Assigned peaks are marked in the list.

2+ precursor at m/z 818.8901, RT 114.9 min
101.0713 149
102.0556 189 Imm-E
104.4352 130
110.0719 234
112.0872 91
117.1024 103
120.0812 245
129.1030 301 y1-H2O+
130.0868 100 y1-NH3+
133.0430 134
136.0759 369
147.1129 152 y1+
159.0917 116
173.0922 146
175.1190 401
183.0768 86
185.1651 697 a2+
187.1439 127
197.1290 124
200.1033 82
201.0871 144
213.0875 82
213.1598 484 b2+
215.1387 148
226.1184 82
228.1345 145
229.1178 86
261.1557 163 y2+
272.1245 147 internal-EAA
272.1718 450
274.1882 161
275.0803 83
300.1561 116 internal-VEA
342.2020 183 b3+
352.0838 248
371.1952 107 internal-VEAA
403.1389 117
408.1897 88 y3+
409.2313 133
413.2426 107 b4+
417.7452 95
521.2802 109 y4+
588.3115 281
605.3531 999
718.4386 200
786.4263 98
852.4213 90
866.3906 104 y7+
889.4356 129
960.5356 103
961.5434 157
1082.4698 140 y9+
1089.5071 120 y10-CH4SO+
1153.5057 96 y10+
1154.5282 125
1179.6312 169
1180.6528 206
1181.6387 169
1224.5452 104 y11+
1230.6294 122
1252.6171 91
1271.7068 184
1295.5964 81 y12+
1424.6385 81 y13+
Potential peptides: {"LVEAAAESSEELM[Oxidation]NK": 0.99}
Chemical formula: C67H113N17O28S; Mass error: -0.3 ppm; Bond coverage: 10 of 14; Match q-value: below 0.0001; Protein: Elongation factor G 1 (fusA1, Q7WRC7); Neutral mass: 1635.766 Da

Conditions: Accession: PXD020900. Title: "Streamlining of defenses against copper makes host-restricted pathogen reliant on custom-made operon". Biological source: Bordetella bronchiseptica. Recorded for this sample: material: cells; medium: Stainer-Scholte medium. The proteins underwent trypsin digestion. Instrument for these spectra: Q Exactive.